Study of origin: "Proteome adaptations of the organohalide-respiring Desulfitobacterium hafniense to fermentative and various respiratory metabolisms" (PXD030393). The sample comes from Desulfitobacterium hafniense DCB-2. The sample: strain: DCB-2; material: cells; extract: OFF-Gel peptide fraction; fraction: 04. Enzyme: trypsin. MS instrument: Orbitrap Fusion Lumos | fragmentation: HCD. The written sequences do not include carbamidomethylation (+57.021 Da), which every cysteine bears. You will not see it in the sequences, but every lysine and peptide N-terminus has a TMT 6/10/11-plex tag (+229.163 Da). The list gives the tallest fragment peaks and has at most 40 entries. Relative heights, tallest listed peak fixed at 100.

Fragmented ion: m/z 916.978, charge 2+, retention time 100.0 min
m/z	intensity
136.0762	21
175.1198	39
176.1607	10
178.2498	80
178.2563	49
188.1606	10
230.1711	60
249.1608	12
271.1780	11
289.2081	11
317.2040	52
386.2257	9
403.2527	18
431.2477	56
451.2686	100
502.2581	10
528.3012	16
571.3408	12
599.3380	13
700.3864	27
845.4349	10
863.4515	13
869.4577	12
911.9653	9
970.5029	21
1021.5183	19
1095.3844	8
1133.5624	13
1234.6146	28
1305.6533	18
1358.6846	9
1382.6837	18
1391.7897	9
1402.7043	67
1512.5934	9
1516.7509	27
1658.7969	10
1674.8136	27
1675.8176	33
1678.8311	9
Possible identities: {"SNPATYTGVFDYIR": "very strong"}
PTMs: only the fixed ones
Chemical formula: C81[13C]4H126N19[15N]O25
From protein: UvrABC system protein A (uvrA, B8FYX7)
Protein's organism: Desulfitobacterium hafniense
Neutral mass: 1831.941 Da
What each peak is:
ion	m/z
y1 +R	175.1198
y3 +YI	451.2686
y7	869.4577
y8 +T	970.5029
y9 +Y	1133.5624
y10 +T	1234.6146
y11 +A	1305.6533
y12 +P	1402.7043
y13 +N	1516.7509
b1 +S	317.2040
b2 +N	431.2477
b3 +P	528.3012
b4 +A	599.3380
b5 +T	700.3864
b6 +Y	863.4515
b8 +TG	1021.5183
b11 +VFD	1382.6837
y2-NH3	271.1780
b6-H2O	845.4349
a1	289.2081
a2	403.2527
a4	571.3408
Imm-Y	136.0762
tag ion	230.1711